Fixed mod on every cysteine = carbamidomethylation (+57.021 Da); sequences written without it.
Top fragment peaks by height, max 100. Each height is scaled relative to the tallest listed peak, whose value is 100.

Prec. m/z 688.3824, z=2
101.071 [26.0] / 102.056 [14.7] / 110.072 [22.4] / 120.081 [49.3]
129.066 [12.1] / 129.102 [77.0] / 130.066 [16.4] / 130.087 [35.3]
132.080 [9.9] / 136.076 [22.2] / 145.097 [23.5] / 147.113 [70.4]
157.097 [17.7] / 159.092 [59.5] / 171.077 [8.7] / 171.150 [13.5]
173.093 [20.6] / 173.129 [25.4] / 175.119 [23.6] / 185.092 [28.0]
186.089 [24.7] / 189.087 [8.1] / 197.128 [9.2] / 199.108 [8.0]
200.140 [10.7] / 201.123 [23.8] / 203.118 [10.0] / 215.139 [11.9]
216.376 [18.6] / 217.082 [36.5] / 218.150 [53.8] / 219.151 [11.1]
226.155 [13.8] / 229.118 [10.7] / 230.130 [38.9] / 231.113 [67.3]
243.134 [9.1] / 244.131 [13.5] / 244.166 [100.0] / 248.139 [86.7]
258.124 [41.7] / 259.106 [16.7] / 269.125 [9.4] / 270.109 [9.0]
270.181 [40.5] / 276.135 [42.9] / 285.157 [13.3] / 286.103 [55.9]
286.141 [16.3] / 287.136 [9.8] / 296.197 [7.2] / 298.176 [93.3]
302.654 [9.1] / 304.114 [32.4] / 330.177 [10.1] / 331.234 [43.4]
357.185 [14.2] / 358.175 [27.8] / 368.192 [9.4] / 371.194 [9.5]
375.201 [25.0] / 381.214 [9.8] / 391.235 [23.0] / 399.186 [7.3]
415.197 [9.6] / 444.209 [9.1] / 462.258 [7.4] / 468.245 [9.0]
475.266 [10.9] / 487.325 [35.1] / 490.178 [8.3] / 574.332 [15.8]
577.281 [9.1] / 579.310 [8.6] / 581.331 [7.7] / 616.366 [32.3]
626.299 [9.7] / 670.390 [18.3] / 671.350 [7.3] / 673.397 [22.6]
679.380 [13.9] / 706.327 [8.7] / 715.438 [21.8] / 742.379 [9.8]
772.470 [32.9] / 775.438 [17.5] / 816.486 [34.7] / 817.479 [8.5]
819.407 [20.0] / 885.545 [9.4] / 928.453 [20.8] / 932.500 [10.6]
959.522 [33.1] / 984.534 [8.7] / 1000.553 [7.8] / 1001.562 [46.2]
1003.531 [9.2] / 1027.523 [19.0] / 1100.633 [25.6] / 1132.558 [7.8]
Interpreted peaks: 147.11 [y1+], 218.15 [y2+], 331.23 [y3+], 487.33 [y5+], 616.37 [y6+], 715.44 [y7+], 816.49 [y8+], 1001.56 [y10+], 1100.63 [y11+], 276.14 [b2+], 375.20 [b3+], 129.10 [y1-H2O+], 130.09 [y1-NH3+], 200.14 [y2-H2O+], 201.12 [y2-NH3+], 984.53 [y10-NH3+], 258.12 [b2-H2O+], 259.11 [b2-NH3+], 358.18 [b3-NH3+], 415.20 [b4-NH3+], 928.45 [b9-H2O+], 1027.52 [b10-H2O+], 101.07 [a1+], 248.14 [a2+], 679.38 [precursor-H2O++], 269.13 [int(GQT-H2O)], 270.18 [int(GVL)], 285.16 [int(VGQ)], 286.14 [int(VEG)], 287.14 [int(GQT)], 102.06 [E immonium], 120.08 [F immonium]
Best hit: QFVGQTVEGVLAK [99%]
Mods: none
Elemental formula: C62H102N16O19
Calculated monoisotopic mass: 1374.7507 Da
Precursor error: -0.3 ppm
Cleavages seen: 9 of 12
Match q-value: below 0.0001
Source protein: Acetyl coenzyme A acetyltransferase cytosolic (EmuJ_000976900, A0A068YIR7)
Residues: 50-62

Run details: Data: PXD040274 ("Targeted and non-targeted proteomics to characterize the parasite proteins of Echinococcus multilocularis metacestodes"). Origin (species): Echinococcus multilocularis. The study characterises the proteome of in vitro grown Echinococcus multilocularis metacestodes, comparing vesicle tissue, vesicle fluid and conditioned culture medium, plus vesicle fluid from infected mice, and uses targeted proteomics to follow uptake of HA-tagged antigen B subunits. Cleaved with trypsin. Which fragmentation method? HCD.